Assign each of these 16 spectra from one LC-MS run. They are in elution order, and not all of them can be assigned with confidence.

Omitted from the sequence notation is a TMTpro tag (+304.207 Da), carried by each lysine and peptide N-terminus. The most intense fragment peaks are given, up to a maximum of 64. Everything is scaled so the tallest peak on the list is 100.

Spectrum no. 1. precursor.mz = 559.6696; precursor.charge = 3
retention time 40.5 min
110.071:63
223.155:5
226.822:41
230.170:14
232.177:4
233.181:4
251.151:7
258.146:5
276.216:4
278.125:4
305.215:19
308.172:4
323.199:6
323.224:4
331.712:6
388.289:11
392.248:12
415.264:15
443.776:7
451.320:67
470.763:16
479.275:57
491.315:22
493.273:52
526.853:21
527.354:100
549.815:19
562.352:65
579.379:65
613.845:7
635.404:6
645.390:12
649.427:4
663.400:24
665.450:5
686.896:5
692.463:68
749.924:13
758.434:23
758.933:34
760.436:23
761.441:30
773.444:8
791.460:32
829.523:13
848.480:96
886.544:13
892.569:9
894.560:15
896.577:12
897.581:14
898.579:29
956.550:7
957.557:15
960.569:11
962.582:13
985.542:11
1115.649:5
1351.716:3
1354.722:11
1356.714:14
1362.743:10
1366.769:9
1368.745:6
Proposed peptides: {"SVATQGHLQK": 0.99}
Error: +0.2 ppm; Bonds covered: 9 of 9
Labelled peaks:
m/z 451.320: y1+
m/z 579.379: y2+
m/z 692.463: y3+
m/z 829.523: y4+
m/z 415.264: y4++
m/z 886.544: y5+
m/z 443.776: y5++
m/z 1115.649: y7+
m/z 392.248: b1+
m/z 491.315: b2+
m/z 562.352: b3+
m/z 663.400: b4+
m/z 791.460: b5+
m/z 848.480: b6+
m/z 985.542: b7+
m/z 493.273: b7++
m/z 549.815: b8++
m/z 613.845: b9++
m/z 645.390: b4-H2O+
m/z 773.444: b5-H2O+
m/z 635.404: a4+
m/z 223.155: internal HL-CO
m/z 251.151: internal HL
m/z 308.172: internal GHL
m/z 110.071: immonium H
m/z 305.215: whole tag

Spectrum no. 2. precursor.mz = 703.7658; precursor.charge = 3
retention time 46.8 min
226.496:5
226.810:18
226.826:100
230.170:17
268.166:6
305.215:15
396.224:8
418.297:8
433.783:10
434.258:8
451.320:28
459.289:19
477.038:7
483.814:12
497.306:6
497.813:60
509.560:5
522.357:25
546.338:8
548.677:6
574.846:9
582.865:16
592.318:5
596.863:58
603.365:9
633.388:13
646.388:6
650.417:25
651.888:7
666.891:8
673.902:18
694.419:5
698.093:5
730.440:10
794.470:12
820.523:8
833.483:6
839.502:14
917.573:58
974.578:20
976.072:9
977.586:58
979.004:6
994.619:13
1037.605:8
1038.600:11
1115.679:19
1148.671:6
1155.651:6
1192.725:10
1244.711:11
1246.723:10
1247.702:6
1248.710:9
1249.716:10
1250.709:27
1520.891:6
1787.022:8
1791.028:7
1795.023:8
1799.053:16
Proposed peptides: {"Q(deam)KQPTPGIQAK": 0.99}
Error: -0.9 ppm; Bonds covered: 10 of 10
Labelled peaks:
m/z 451.320: y1+
m/z 522.357: y2+
m/z 650.417: y3+
m/z 820.523: y5+
m/z 917.573: y6+
m/z 459.289: y6++
m/z 1115.679: y8+
m/z 434.258: b1+
m/z 433.783: b2++
m/z 994.619: b3+
m/z 497.813: b3++
m/z 546.338: b4++
m/z 1192.725: b5+
m/z 596.863: b5++
m/z 673.902: b7++
m/z 730.440: b8++
m/z 794.470: b9++
m/z 633.388: y3-NH3+
m/z 977.586: b3-NH3+
m/z 698.093: precursor-NH3+++
m/z 268.166: internal PGI
m/z 396.224: internal PGIQ
m/z 305.215: whole tag

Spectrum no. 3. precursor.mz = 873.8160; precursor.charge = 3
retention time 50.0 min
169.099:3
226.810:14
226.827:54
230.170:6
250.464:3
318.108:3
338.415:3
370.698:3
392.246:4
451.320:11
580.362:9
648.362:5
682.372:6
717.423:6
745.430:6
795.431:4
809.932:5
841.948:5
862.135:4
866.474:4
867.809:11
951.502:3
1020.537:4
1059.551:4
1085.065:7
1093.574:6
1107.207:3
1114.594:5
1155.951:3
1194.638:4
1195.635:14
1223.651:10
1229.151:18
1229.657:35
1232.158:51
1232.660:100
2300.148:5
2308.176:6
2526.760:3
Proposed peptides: {"SAGGAFANINRPVSGPTHEK as its M+1 isotope": 0.90}
Bonds covered: 8 of 19
Labelled peaks:
m/z 451.320: y1+
m/z 580.362: y2+
m/z 717.423: y3+
m/z 392.246: b1+
m/z 648.362: b5+
m/z 795.431: b6+
m/z 866.474: b7+
m/z 682.372: b11++
m/z 951.502: b17++
m/z 867.809: precursor-NH3+++

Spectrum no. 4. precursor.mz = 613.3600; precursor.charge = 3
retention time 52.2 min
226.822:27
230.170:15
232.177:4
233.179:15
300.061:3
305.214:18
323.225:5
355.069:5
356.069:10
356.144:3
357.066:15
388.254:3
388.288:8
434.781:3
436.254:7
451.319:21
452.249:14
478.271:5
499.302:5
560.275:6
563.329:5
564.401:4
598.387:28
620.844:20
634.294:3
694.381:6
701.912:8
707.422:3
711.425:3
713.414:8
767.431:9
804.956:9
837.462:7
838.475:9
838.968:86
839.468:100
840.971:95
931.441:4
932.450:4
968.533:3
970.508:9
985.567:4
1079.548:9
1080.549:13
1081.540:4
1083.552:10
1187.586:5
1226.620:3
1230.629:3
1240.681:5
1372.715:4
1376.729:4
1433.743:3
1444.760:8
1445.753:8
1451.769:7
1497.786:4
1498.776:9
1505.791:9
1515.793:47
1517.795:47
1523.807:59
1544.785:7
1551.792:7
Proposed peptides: {"MKEQDFK": 0.85}
Error: -0.4 ppm; Bonds covered: 6 of 6
Labelled peaks:
m/z 451.319: y1+
m/z 598.387: y2+
m/z 713.414: y3+
m/z 970.508: y5+
m/z 701.912: y6++
m/z 436.254: b1+
m/z 434.781: b2++
m/z 499.302: b3++
m/z 563.329: b4++
m/z 1240.681: b5+
m/z 620.844: b5++
m/z 694.381: b6++
m/z 305.214: whole tag

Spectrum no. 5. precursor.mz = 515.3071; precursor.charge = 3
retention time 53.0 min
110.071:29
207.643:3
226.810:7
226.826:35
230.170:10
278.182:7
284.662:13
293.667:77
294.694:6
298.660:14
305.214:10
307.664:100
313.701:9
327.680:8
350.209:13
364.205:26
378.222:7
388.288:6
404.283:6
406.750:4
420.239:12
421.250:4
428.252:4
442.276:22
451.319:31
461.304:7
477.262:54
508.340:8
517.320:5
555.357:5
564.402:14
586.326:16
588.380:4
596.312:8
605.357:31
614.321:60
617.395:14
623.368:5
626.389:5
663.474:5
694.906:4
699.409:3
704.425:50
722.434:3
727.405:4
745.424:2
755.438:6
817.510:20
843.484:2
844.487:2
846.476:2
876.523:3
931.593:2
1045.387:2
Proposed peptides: {"DGHLIVN(-nh3)GK": 0.75}
Labelled peaks:
m/z 451.319: y1+
m/z 508.340: y2+
m/z 605.357: y3+
m/z 704.425: y4+
m/z 817.510: y5+
m/z 420.239: b1+
m/z 477.262: b2+
m/z 614.321: b3+
m/z 307.664: b3++
m/z 727.405: b4+
m/z 364.205: b4++
m/z 596.312: b3-H2O+
m/z 298.660: b3-H2O++
m/z 586.326: a3+
m/z 699.409: a4+
m/z 110.071: immonium H
m/z 305.214: whole tag

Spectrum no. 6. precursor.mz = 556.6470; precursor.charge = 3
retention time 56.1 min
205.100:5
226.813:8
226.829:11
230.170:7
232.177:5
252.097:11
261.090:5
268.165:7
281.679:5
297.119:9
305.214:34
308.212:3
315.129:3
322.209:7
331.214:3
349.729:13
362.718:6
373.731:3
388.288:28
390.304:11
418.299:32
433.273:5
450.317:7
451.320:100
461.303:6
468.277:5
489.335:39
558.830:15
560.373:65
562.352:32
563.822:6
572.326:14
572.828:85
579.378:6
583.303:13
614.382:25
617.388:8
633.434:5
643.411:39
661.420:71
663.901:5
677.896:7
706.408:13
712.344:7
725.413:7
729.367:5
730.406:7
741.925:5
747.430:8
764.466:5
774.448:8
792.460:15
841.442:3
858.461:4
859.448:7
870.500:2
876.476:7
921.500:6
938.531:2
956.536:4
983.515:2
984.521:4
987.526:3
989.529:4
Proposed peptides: {"IAATMEN(-nh3)AQK": 0.70, "IAATMENAQ(-nh3)K": 0.05}
Localization is not certain.
Labelled peaks (first sequence):
m/z 451.320: y1+
m/z 579.378: y2+
m/z 747.430: y4+
m/z 876.476: y5+
m/z 418.299: b1+
m/z 489.335: b2+
m/z 560.373: b3+
m/z 661.420: b4+
m/z 792.460: b5+
m/z 921.500: b6+
m/z 562.352: y2-NH3+
m/z 281.679: y2-NH3++
m/z 730.406: y4-NH3+
m/z 858.461: y5-H2O+
m/z 859.448: y5-NH3+
m/z 643.411: b4-H2O+
m/z 774.448: b5-H2O+
m/z 390.304: a1+
m/z 764.466: a5+
m/z 261.090: internal ME
m/z 297.119: internal N(-nh3)AQ
m/z 305.214: whole tag

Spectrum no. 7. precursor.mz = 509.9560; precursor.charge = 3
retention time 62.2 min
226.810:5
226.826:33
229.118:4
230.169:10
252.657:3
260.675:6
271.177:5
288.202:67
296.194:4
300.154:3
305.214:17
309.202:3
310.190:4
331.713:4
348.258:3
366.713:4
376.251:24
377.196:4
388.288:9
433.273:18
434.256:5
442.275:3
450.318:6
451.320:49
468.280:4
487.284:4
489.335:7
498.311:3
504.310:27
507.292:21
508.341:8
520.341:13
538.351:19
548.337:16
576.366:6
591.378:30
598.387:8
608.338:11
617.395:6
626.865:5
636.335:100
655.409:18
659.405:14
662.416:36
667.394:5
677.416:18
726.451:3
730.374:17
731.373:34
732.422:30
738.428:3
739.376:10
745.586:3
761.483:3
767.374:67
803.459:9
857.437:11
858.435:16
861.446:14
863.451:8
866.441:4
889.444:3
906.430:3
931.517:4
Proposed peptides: {"AMEMVAAS(-h2o)K": 0.85}
Error: +1.0 ppm; Bonds covered: 8 of 8
Labelled peaks:
m/z 451.320: y1+
m/z 520.341: y2+
m/z 260.675: y2++
m/z 591.378: y3+
m/z 296.194: y3++
m/z 662.416: y4+
m/z 331.713: y4++
m/z 761.483: y5+
m/z 376.251: b1+
m/z 507.292: b2+
m/z 636.335: b3+
m/z 767.374: b4+
m/z 866.441: b5+
m/z 348.258: a1+
m/z 608.338: a3+
m/z 739.376: a4+
m/z 305.214: whole tag

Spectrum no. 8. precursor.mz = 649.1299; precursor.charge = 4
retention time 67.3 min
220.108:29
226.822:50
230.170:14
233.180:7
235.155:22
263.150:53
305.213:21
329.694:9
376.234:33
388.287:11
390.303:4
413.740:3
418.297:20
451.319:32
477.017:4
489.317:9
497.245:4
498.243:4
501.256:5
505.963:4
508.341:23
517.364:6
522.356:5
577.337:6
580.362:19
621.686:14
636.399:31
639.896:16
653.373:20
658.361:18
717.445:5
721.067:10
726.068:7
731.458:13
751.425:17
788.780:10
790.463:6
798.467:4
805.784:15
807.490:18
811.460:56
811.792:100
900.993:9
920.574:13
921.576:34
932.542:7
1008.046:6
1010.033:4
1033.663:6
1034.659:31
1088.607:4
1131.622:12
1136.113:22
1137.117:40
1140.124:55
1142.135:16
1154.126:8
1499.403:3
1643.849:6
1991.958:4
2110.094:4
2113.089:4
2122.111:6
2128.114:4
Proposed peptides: {"IVVDKDNTTIIDGAGK plus a sodium ion in place of a proton (+21.982 Da), site not determined": 0.40}
Labelled peaks:
m/z 451.319: y1+
m/z 508.341: y2+
m/z 636.399: y4+
m/z 658.361: y10++
m/z 621.686: y12+++
m/z 1088.607: y15++
m/z 726.068: y15+++
m/z 418.297: b1+
m/z 517.364: b2+
m/z 731.458: b4+
m/z 639.896: b6++
m/z 390.303: a1+
m/z 305.213: whole tag

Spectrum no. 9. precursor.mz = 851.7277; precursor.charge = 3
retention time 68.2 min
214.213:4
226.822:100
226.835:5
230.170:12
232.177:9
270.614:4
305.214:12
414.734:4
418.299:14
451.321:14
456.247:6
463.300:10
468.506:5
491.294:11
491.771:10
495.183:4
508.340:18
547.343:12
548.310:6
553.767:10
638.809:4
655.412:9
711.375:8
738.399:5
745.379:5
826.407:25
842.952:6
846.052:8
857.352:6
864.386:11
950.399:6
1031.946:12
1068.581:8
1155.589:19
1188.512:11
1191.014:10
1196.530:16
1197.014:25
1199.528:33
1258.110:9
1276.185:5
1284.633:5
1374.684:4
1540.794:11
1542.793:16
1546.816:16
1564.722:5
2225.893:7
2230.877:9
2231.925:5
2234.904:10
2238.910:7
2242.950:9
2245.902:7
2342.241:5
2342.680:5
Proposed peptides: {"WGYDYTGNADNNANFGK plus a potassium ion in place of a proton (+37.956 Da), site not determined": 0.90}
Labelled peaks:
m/z 451.321: y1+
m/z 508.340: y2+
m/z 655.412: y3+
m/z 1068.581: y7+
m/z 1564.722: y12+
m/z 864.386: y13++
m/z 1031.946: y16++
m/z 491.294: b1+
m/z 548.310: b2+
m/z 711.375: b3+
m/z 826.407: b4+
m/z 463.300: a1+
m/z 846.052: precursor-NH3+++
m/z 305.214: whole tag

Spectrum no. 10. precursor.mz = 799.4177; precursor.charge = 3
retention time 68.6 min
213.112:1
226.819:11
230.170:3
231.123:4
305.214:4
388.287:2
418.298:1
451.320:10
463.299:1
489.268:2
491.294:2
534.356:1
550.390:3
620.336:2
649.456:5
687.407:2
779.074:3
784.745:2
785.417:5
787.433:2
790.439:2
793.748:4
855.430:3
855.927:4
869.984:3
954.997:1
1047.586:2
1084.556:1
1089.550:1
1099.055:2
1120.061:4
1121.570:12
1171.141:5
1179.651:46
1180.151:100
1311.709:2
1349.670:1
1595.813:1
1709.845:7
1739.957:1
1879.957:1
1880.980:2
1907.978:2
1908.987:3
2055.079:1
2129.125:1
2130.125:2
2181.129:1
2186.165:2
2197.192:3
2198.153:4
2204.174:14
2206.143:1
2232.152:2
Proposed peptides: unassigned

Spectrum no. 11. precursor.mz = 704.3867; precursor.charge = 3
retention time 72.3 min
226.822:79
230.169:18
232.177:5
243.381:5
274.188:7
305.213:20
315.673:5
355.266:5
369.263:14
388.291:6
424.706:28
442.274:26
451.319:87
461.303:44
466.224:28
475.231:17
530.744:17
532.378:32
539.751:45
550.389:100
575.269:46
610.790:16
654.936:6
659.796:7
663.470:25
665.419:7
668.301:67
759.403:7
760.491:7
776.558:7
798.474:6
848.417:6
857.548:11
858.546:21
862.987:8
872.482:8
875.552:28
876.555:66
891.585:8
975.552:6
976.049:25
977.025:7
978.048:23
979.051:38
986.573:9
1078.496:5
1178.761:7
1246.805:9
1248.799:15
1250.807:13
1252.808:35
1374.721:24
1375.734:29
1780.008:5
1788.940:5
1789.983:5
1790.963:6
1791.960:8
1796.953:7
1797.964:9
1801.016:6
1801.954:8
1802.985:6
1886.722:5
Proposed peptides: {"HMGW(diox)TEAADLIVK": 0.85}
Error: +0.2 ppm; Bonds covered: 11 of 12
Labelled peaks:
m/z 451.319: y1+
m/z 550.389: y2+
m/z 663.470: y3+
m/z 776.558: y4+
m/z 891.585: y5+
m/z 442.274: b1+
m/z 315.673: b3++
m/z 424.706: b4++
m/z 475.231: b5++
m/z 1078.496: b6+
m/z 539.751: b6++
m/z 575.269: b7++
m/z 610.790: b8++
m/z 668.301: b9++
m/z 532.378: y2-H2O+
m/z 466.224: b5-H2O++
m/z 530.744: b6-H2O++
m/z 305.213: whole tag

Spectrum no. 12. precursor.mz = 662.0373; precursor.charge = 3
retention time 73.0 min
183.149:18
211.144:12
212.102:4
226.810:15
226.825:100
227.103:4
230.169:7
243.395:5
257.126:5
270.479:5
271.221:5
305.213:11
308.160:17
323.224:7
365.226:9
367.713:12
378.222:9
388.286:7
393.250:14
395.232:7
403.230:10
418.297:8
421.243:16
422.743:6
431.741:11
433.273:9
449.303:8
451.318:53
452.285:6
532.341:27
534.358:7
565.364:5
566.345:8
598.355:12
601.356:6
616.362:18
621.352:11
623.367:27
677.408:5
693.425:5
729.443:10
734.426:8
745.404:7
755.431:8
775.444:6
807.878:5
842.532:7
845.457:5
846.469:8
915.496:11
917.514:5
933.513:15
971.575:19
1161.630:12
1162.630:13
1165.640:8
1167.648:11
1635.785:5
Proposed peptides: {"QVW(ox)AGAIDTVGDK": 0.75}
Labelled peaks:
m/z 451.318: y1+
m/z 566.345: y2+
m/z 623.367: y3+
m/z 433.273: b1+
m/z 532.341: b2+
m/z 734.426: b3+
m/z 933.513: b6+
m/z 1161.630: b8+
m/z 1162.630: y9-NH3+
m/z 845.457: b5-NH3+
m/z 915.496: b6-H2O+
m/z 305.213: whole tag

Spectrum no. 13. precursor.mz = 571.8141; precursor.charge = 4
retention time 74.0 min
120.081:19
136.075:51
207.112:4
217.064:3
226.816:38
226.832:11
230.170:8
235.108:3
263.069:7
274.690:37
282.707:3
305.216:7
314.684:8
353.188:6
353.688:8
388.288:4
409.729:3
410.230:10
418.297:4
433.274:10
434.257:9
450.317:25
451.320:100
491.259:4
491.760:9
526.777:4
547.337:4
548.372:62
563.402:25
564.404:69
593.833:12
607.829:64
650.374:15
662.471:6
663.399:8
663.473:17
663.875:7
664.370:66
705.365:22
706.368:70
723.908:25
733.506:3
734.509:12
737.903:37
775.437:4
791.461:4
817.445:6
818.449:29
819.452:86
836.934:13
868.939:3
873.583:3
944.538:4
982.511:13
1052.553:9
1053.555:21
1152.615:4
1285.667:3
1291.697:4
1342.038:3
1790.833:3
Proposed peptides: {"EIPMRPGQ(deam)LFM(ox)DPK": 0.95}
Error: +0.9 ppm; Bonds covered: 9 of 13
Labelled peaks:
m/z 451.320: y1+
m/z 548.372: y2+
m/z 274.690: y2++
m/z 663.399: y3+
m/z 434.257: b1+
m/z 547.337: b2+
m/z 775.437: b4+
m/z 607.829: b8++
m/z 664.370: b9++
m/z 737.903: b10++
m/z 868.939: b12++
m/z 1053.555: y6-NH3+
m/z 120.081: immonium F
m/z 305.216: whole tag

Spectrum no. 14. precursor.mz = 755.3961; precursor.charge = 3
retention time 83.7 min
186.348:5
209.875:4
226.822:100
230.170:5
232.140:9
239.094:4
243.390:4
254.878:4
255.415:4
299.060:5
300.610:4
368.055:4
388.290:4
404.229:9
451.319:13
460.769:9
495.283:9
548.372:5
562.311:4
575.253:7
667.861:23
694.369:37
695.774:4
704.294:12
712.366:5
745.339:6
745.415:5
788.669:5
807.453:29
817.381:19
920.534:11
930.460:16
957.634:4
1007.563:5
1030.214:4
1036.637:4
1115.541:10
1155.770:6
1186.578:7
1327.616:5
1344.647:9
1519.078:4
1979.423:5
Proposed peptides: {"STSNILSAANALIENNN(deam)GR": 0.70, "STSNILSAANALIENN(deam)NGR": 0.15, "STSNILSAANALIEN(deam)NNGR": 0.15}
Localization is not certain.
Labelled peaks (first sequence):
m/z 232.140: y2+
m/z 575.253: y5+
m/z 704.294: y6+
m/z 817.381: y7+
m/z 930.460: y8+
m/z 1115.541: y10+
m/z 1186.578: y11+
m/z 1344.647: y13+
m/z 694.369: b4+
m/z 807.453: b5+
m/z 920.534: b6+
m/z 1007.563: b7+
m/z 1327.616: y13-NH3+
m/z 562.311: b3-H2O+

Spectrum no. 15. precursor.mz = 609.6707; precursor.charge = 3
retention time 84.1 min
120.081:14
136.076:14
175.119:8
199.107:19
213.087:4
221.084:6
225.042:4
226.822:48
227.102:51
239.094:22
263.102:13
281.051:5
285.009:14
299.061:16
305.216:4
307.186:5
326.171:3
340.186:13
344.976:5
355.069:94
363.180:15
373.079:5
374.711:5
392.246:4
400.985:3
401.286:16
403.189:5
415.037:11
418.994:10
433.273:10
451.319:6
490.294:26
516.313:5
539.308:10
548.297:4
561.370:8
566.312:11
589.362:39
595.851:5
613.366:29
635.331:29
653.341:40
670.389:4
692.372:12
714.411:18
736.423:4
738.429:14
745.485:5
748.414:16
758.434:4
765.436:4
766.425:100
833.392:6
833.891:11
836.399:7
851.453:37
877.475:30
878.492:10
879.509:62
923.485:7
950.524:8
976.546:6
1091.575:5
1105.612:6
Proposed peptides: {"QGVFDVYTPDILR": 0.99}
Error: +0.2 ppm; Bonds covered: 11 of 12
Labelled peaks:
m/z 175.119: y1+
m/z 401.286: y3+
m/z 516.313: y4+
m/z 613.366: y5+
m/z 307.186: y5++
m/z 714.411: y6+
m/z 877.475: y7+
m/z 976.546: y8+
m/z 1091.575: y9+
m/z 433.273: b1+
m/z 490.294: b2+
m/z 589.362: b3+
m/z 736.423: b4+
m/z 851.453: b5+
m/z 950.524: b6+
m/z 561.370: a3+
m/z 326.171: internal PDI
m/z 120.081: immonium F
m/z 136.076: immonium Y
m/z 305.216: whole tag

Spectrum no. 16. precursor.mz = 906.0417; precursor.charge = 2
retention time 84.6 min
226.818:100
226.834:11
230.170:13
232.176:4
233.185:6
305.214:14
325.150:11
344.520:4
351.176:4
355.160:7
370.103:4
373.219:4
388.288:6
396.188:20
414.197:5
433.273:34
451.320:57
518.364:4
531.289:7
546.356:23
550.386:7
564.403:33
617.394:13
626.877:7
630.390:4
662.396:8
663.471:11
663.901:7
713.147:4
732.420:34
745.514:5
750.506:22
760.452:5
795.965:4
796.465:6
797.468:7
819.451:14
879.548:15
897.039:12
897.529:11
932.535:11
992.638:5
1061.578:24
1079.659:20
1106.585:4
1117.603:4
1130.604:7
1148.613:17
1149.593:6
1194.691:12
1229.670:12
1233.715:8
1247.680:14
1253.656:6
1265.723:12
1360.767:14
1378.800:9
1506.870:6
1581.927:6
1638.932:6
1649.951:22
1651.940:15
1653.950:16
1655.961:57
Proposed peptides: {"QLADSLESVLK": 0.99}
Error: -0.5 ppm; Bonds covered: 10 of 10
Labelled peaks:
m/z 451.320: y1+
m/z 564.403: y2+
m/z 663.471: y3+
m/z 750.506: y4+
m/z 879.548: y5+
m/z 992.638: y6+
m/z 1079.659: y7+
m/z 1194.691: y8+
m/z 1265.723: y9+
m/z 1378.800: y10+
m/z 433.273: b1+
m/z 546.356: b2+
m/z 617.394: b3+
m/z 732.420: b4+
m/z 819.451: b5+
m/z 932.535: b6+
m/z 1061.578: b7+
m/z 1148.613: b8+
m/z 1247.680: b9+
m/z 1360.767: b10+
m/z 1130.604: b8-H2O+
m/z 1229.670: b9-H2O+
m/z 518.364: a2+
m/z 897.039: precursor-H2O++
m/z 897.529: precursor-NH3++
m/z 305.214: whole tag

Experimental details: The sample was digested using trypsin. The spectra were recorded on Orbitrap Fusion Lumos.